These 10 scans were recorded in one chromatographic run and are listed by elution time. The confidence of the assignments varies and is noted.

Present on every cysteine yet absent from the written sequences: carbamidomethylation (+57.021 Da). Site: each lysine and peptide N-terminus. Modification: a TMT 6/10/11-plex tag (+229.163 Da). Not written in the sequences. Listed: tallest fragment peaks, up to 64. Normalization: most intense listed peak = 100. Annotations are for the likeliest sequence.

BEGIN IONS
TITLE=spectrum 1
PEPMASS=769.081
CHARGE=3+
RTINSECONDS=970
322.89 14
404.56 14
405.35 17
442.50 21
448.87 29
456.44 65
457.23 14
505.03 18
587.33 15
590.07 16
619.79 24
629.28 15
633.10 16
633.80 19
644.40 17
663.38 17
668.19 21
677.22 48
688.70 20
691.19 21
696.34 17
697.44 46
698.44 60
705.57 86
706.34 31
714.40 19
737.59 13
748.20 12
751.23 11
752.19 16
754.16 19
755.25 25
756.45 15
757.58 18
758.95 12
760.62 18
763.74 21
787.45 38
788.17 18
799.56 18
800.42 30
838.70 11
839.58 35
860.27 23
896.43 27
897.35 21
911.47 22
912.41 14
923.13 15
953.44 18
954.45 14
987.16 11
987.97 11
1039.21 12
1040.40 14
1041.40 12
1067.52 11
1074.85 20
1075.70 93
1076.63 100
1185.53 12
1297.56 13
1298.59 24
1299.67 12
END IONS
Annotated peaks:
629.28	y7
799.56	y9 +P(ox)G
896.43	y10 +P
448.87	y10²⁺
953.44	y11 +G
1040.40	y12 +S
1297.56	y15 +P(ox)GS
860.27	y20²⁺
587.33	b1 +K
644.40	b2 +G
322.89	b2²⁺
911.47	b5 +PP(ox)G
456.44	b5²⁺
505.03	b6²⁺ +P
590.07	b8²⁺ +P(ox)G
677.22	b10²⁺ +SS
705.57	b11²⁺ +G
754.16	b12²⁺ +P
923.13	b16²⁺
987.16	b18²⁺ +GA
912.41	b5 isotope
954.45	y11 isotope
1041.40	y12 isotope
Leading candidate: KGPP(ox)GPP(ox)GSSGPP(ox)GPAGATGR
Posterior probability: 70%
Other contenders: KGP(ox)PGPP(ox)GSSGPP(ox)GPAGATGR, probability 5%

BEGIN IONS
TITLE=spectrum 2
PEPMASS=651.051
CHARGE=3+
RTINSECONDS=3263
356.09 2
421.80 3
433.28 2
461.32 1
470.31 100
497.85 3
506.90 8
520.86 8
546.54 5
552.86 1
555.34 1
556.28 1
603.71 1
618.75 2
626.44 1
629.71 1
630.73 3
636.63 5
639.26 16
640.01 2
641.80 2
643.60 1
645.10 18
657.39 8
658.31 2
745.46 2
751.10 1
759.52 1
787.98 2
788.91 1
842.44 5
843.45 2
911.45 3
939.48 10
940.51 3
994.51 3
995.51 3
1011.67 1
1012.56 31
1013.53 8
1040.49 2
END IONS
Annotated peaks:
842.44	y6
421.80	y6²⁺
939.48	y7 +P
470.31	y7²⁺
520.86	y8²⁺ +T
657.39	b4
911.45	b6 +PR(cit)
1012.56	b7 +T
506.90	b7²⁺
994.51	b7-H2O
995.51	b7-NH3
497.85	b7-H2O²⁺
645.10	prec-H2O³⁺
658.31	b4 isotope
843.45	y6 isotope
940.51	y7 isotope
1013.53	b7 isotope
Leading candidate: NIVTPR(cit)TPPPSQGK
Posterior probability: 90%

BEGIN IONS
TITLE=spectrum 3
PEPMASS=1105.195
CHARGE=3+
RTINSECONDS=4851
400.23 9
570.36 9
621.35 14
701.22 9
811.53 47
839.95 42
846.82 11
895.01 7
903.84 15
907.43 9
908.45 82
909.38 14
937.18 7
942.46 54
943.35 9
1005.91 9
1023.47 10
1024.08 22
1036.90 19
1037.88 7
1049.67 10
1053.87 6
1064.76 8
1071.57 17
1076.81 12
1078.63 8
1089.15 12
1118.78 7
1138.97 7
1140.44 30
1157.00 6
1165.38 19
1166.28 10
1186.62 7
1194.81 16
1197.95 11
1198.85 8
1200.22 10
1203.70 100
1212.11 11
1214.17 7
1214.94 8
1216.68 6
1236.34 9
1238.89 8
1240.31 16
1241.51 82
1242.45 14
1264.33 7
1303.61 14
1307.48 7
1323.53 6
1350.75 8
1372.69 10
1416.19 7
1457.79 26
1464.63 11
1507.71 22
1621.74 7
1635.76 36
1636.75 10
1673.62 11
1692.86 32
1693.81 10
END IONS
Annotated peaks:
701.22	y7
942.46	y10 +P(ox)GA
1071.57	y11 +E
1241.51	y13 +P(ox)G
621.35	y13²⁺
1621.74	y17
811.53	y17²⁺
839.95	y18²⁺ +G
903.84	y19²⁺ +Q
1005.91	y21²⁺ +GF
1118.78	y23²⁺ +PQ
1203.70	y25²⁺ +P(ox)G
1238.89	y26²⁺ +A
1372.69	y29²⁺ +PP(ox)G
1457.79	y31²⁺ +P(ox)G
400.23	b2 +GL
570.36	b4 +P(ox)G
908.45	b8
1078.63	b10 +P(ox)G
1303.61	b12 +PQ
1507.71	b14 +GF
1635.76	b15 +Q
1692.86	b16 +G
846.82	b16²⁺
1036.90	b20²⁺
1186.62	b23²⁺ +P(ox)GE
1350.75	b27²⁺
895.01	y19-H2O²⁺
909.38	b8 isotope
943.35	y10 isotope
1242.45	y13 isotope
1636.75	b15 isotope
1693.81	b16 isotope
Leading candidate: GLP(ox)GPP(ox)GAP(ox)GPQGFQGPPGEP(ox)GEP(ox)GASGPMGPR
Posterior probability: 35%

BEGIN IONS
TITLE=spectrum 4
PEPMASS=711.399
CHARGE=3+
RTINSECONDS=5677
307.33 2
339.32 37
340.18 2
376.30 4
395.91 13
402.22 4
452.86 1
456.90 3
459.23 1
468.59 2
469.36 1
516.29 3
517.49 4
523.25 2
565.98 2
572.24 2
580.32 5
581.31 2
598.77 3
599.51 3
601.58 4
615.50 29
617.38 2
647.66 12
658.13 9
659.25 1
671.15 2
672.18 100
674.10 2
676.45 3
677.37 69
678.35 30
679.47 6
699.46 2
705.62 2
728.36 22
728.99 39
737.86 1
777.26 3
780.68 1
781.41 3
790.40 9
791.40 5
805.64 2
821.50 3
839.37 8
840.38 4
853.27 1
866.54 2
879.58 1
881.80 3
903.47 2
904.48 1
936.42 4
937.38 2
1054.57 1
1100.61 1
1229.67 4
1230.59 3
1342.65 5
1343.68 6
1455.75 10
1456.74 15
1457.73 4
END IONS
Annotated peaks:
376.30	y1 +K
580.32	y3 +GM(ox)
677.37	y4 +P
339.32	y4²⁺
790.40	y5 +L
395.91	y5²⁺
903.47	y6 +I
598.77	y9²⁺ +PPV
647.66	y10²⁺ +P
781.41	y13²⁺ +PP(ox)G
402.22	b2 +GD
572.24	b4 +P(ox)G
839.37	b7 +PP(ox)G
936.42	b8 +P
517.49	b9²⁺ +P
1229.67	b11 +PV
615.50	b11²⁺
1342.65	b12 +I
672.18	b12²⁺
1455.75	b13 +L
728.36	b13²⁺
805.64	b15²⁺ +PG
581.31	y3 isotope
678.35	y4 isotope
791.40	y5 isotope
840.38	b7 isotope
904.48	y6 isotope
937.38	b8 isotope
1230.59	b11 isotope
Leading candidate: GDP(ox)GPP(ox)GPPPVILPGM(ox)K
Posterior probability: 70%

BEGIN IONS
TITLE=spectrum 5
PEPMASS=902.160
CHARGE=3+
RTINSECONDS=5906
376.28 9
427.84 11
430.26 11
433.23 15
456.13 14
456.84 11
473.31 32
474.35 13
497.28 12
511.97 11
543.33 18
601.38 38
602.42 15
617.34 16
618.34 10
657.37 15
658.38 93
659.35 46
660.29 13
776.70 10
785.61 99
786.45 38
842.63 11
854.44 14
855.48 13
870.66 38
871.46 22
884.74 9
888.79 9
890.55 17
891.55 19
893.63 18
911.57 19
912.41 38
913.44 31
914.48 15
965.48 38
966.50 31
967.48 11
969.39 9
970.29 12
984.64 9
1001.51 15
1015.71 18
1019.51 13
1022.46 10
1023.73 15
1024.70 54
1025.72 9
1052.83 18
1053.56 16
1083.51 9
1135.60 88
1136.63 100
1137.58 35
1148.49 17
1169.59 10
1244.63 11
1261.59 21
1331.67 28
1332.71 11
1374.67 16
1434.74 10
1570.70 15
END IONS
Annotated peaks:
376.28	y1 +K
433.23	y2 +G
601.38	y4 +PA
658.38	y5 +G
854.44	y7 +PV
427.84	y7²⁺
911.57	y8 +G
785.61	y15²⁺
870.66	y17²⁺ +GL
1019.51	y21²⁺
497.28	b3 +GPL
1135.60	b11
1052.83	b22²⁺
1136.63	b24²⁺ +PA
965.48	b9 or b20-H2O²⁺
602.42	y4 isotope
659.35	y5 isotope
Leading candidate: GPLGP(ox)AGGIGLP(ox)GQSGSEGPVGPAGK
Posterior probability: 30%
Other contenders: GP(ox)LGPAGGIGLP(ox)GQSGSEGPVGPAGK, probability 10%

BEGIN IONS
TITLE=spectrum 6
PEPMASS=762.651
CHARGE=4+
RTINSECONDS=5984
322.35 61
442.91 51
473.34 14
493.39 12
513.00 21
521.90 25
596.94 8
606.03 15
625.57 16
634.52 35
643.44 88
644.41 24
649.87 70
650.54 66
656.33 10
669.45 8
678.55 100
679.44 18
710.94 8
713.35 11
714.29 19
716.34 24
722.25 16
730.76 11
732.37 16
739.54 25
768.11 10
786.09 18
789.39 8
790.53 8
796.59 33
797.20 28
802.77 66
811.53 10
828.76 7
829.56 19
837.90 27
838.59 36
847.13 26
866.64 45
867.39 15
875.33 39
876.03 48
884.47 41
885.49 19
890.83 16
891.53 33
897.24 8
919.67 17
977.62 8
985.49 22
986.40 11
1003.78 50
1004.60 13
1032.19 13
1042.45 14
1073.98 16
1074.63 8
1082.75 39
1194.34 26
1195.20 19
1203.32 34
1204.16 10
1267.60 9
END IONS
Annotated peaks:
473.34	y2 +PK
643.44	y4 +P(ox)G
322.35	y4²⁺
884.47	y7 +P(ox)GA
442.91	y7²⁺
649.87	y11²⁺
678.55	y12²⁺ +G
786.09	y15²⁺ +GSA
890.83	y17²⁺ +PI
919.67	y18²⁺ +G
1003.78	y20²⁺ +PA
1032.19	y21²⁺ +G
732.37	b6
789.39	b7 +G
985.49	b9 +PV
1042.45	b10 +G
1267.60	b13 +PAG
739.54	b15²⁺ +PI
768.11	b16²⁺ +G
811.53	b17²⁺ +S
847.13	b18²⁺ +A
875.33	b19²⁺ +G
1082.75	b23²⁺
1203.32	b26²⁺ +P(ox)GA
837.90	b18-H2O²⁺
1194.34	b26-H2O²⁺
714.29	y5 or b6-H2O
866.64	b19-H2O²⁺ or y7-H2O
644.41	y4 isotope
885.49	y7 isotope
986.40	b9 isotope
Leading candidate: GSDGSVGPVGPAGPIGSAGPP(ox)GFP(ox)GAP(ox)GPK
Posterior probability: 35%

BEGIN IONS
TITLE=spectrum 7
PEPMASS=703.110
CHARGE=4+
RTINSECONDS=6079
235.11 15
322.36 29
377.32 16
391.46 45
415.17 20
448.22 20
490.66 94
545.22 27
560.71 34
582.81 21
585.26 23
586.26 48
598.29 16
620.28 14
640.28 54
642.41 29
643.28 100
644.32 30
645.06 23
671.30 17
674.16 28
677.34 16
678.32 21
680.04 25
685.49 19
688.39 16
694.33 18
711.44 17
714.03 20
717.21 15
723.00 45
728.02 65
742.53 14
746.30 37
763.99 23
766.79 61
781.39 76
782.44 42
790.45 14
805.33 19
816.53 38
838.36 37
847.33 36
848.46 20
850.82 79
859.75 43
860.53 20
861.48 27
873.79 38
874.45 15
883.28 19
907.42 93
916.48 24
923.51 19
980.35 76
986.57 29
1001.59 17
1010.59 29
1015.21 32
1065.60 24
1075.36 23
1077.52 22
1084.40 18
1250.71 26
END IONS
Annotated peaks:
643.28	y6
322.36	y6²⁺
790.45	y7 +F
847.33	y8 +G
678.32	y13²⁺
763.99	y15²⁺ +NG
873.79	y17²⁺ +GY
986.57	y19²⁺ +PQ
1015.21	y20²⁺ +G
415.17	b2 +GQ
585.26	b4 +P(ox)G
781.39	b6 +PV
838.36	b7 +G
728.02	b13²⁺
861.48	b16²⁺ +PP(ox)G
1010.59	b19²⁺ +LQG
1084.40	b20²⁺ +F
1001.59	b19-H2O²⁺
644.32	y6 isotope
782.44	b6 isotope
848.46	y8 isotope
Leading candidate: GQP(ox)GPVGPQGYNGPP(ox)GLQGFP(ox)GLQGR
Posterior probability: 35%

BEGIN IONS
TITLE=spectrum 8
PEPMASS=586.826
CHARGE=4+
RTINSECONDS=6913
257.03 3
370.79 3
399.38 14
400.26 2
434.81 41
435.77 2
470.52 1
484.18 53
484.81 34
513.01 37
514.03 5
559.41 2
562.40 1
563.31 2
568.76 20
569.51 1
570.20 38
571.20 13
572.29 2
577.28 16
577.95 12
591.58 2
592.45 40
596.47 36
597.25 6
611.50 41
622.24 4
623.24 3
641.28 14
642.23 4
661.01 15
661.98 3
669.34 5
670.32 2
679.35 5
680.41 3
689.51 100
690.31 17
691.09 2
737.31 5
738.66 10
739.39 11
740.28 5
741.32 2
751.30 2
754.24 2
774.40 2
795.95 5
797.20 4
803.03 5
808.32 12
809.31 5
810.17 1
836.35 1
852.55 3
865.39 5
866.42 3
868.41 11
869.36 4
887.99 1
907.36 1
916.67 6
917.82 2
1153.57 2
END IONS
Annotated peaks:
513.01	y5
596.47	y13²⁺
661.01	y14²⁺ +E
689.51	y15²⁺ +G
739.39	y16²⁺ +V
774.40	y17²⁺ +A
803.03	y18²⁺ +G
669.34	b5
797.20	b7 +AG
399.38	b7²⁺
868.41	b8 +A
434.81	b8²⁺
484.18	b9²⁺ +V
577.28	b11²⁺ +GE
795.95	b16²⁺
852.55	b17²⁺ +I
737.31	y8-NH3
570.20	y6 or b4
641.28	y7 or a5
514.03	y5 isotope
670.32	b5 isotope
869.36	b8 isotope
Leading candidate: GLP(ox)GVAGAVGEP(ox)GPLGIAGPP(ox)GAR
Posterior probability: 65%

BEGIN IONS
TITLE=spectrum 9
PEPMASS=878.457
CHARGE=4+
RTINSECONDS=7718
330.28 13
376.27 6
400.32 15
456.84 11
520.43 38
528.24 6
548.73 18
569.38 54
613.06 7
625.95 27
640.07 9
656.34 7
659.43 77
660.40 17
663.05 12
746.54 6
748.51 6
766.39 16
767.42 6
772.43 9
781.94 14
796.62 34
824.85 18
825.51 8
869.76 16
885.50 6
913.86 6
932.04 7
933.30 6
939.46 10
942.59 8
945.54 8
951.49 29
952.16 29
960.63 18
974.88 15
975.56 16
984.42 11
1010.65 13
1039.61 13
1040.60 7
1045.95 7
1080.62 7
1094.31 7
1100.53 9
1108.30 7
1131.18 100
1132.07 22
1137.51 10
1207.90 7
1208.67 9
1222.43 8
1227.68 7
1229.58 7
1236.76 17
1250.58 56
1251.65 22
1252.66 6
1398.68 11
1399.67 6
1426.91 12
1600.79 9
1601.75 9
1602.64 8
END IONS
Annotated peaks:
376.27	y1 +K
659.43	y4 +P(ox)GL
330.28	y4²⁺
772.43	y5 +L
942.59	y7 +P(ox)G
1039.61	y8 +P
520.43	y8²⁺
548.73	y9²⁺ +G
1227.68	y10 +M
663.05	y11²⁺ +P
796.62	y14²⁺ +PP(ox)G
974.88	y18²⁺
1010.65	y19²⁺ +A
1045.95	y20²⁺ +A
1131.18	y22²⁺ +P(ox)G
400.32	b2 +GI
766.39	b6
1080.62	b9 +GEQ
1137.51	b10 +G
569.38	b10²⁺
1250.58	b11 +L
625.95	b11²⁺
781.94	b15²⁺
932.04	b18²⁺ +GQD
960.63	b19²⁺ +G
1094.31	b22²⁺ +PP(ox)G
1236.76	b25²⁺ +PMG
1426.91	b29²⁺
528.24	y3-H2O
951.49	b19-H2O²⁺
660.40	y4 isotope
767.42	b6 isotope
1040.60	y8 isotope
1251.65	b11 isotope
Leading candidate: GIP(ox)GPVGEQGLP(ox)GAAGQDGPP(ox)GPMGPP(ox)GLP(ox)GLK
Posterior probability: 30%

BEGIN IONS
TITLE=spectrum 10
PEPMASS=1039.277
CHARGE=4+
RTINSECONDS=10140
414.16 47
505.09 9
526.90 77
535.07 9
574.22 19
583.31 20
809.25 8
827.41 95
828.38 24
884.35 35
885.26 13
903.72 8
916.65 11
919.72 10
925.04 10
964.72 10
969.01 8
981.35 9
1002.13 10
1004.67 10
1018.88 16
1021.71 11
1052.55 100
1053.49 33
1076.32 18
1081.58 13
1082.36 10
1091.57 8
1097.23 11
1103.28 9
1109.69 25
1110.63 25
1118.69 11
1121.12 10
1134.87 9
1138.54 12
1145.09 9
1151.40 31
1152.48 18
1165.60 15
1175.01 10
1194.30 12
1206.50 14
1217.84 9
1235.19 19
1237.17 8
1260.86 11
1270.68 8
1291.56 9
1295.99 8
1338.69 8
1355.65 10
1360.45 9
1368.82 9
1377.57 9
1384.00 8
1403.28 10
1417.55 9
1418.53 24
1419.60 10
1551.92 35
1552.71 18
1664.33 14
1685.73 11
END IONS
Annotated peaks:
1052.55	y7
526.90	y7²⁺
1165.60	y8 +L
583.31	y8²⁺
1138.54	y19²⁺
1368.82	y24²⁺
574.22	b4
884.35	b8
981.35	b9 +P
1151.40	b11 +P(ox)G
1418.53	b14 +PP(ox)G
1145.09	b24²⁺
1551.92	b31²⁺
414.16	y5²⁺ or b7²⁺
827.41	y5 or b7
969.01	b20²⁺ or y15²⁺
1109.69	b23²⁺ or y18²⁺
1664.33	y31²⁺ or b33²⁺
885.26	b8 isotope
1053.49	y7 isotope
1152.48	b11 isotope
1419.60	b14 isotope
Leading candidate: TGDAGPVGPP(ox)GPP(ox)GPPGPP(ox)GPPSAGFDFSFLPQPPQEK
Posterior probability: 20%
Other contenders: TGDAGPVGPP(ox)GP(ox)PGPP(ox)GPPGPPSAGFDFSFLPQPPQEK, probability 5%; TGDAGPVGPP(ox)GPPGPP(ox)GPP(ox)GPPSAGFDFSFLPQPPQEK, probability 5%

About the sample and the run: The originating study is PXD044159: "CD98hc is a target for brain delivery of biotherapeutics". Material from Homo sapiens was analysed. The study engineers an Fc-based transport vehicle binding CD98hc (SLC3A2) to carry antibodies across the blood-brain barrier, and characterises its kinetics and biodistribution in knock-in mice and cynomolgus monkeys. These runs are TMT-multiplexed proteomics of isolated brain vessels (capillaries), likely used to profile membrane transporter targets such as CD98hc at the blood-brain barrier. The runs are two TMT sets, each split into 8 high-pH fractions. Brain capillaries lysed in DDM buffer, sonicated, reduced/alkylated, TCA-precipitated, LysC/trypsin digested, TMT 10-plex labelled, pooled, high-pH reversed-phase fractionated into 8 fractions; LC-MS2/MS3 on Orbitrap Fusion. The protease here was trypsin. Fragmentation: CID; instrument: Orbitrap Fusion. MS2 resolution: low (0.5 m/z tolerance).